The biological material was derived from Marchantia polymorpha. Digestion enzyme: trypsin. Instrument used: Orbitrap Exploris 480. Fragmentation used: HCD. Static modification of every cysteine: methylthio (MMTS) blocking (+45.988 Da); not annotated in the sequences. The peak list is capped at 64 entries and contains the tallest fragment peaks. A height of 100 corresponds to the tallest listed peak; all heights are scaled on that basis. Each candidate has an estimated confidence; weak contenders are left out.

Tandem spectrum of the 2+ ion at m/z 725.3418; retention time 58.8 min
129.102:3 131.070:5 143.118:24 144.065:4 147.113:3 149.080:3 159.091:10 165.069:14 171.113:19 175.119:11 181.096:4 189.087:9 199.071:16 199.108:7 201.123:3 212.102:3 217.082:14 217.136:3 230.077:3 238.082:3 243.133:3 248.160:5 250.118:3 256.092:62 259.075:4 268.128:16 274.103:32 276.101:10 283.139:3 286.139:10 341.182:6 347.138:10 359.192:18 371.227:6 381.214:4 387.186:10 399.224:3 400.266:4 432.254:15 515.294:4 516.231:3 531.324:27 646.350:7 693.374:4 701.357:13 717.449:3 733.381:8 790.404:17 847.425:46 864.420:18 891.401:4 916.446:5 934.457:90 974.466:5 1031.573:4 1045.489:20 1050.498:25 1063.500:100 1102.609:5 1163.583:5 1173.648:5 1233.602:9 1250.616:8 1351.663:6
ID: DTGIESGGSDVGSLR (confidence 99%)
Modifications: none | Molecular formula: C57H96N18O26 | Mass error: -3.6 ppm | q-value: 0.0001 | Protein match: BAT2 N-terminal domain-containing protein (AXG93_1487s1160, A0A176WN51) | Protein positions: 1369-1383 | Organism: Marchantia polymorpha | Neutral mass: 1448.669 Da | Order taken from the database: D1-T2, G12-L14
Fragment matches:
129.102 3 none
131.070 5 none
143.118 24 GI-CO internal
144.065 4 none
147.113 3 none
149.080 3 none
159.091 10 none
165.069 14 none
171.113 19 GI internal
175.119 11 y(1)
181.096 4 none
189.087 9 a(2)
199.071 16 b(2)-H2O
199.108 7 none
201.123 3 SL internal
212.102 3 none
217.082 14 b(2)
217.136 3 none
230.077 3 none
238.082 3 none
243.133 3 IE internal
248.160 5 none
250.118 3 none
256.092 62 b(3)-H2O
259.075 4 none
268.128 16 none
274.103 32 b(3)
276.101 10 none
283.139 3 none
286.139 10 none
341.182 6 none
347.138 10 none
359.192 18 a(4)
371.227 6 none
381.214 4 none
387.186 10 b(4)
399.224 3 none
400.266 4 none
432.254 15 y(4)
515.294 4 none
516.231 3 b(5)
531.324 27 y(5)
646.350 7 y(6)
693.374 4 none
701.357 13 none
717.449 3 none
733.381 8 y(7)
790.404 17 y(8)
847.425 46 y(9)
864.420 18 none
891.401 4 none
916.446 5 y(10)-H2O
934.457 90 y(10)
974.466 5 none
1031.573 4 none
1045.489 20 y(11)-H2O
1050.498 25 none
1063.500 100 y(11)
1102.609 5 none
1163.583 5 none
1173.648 5 none
1233.602 9 y(13)
1250.616 8 none
1351.663 6 none
Likely co-fragmented peptide: M(ox)QAADAQTALAITK [z=2] - 147.11: y(1) | 248.16: y(2) | 276.10: b(2) | 347.14: b(3) | 717.45: y(7) | 1031.57: y(10) | 1102.61: y(11) | 1173.65: y(12)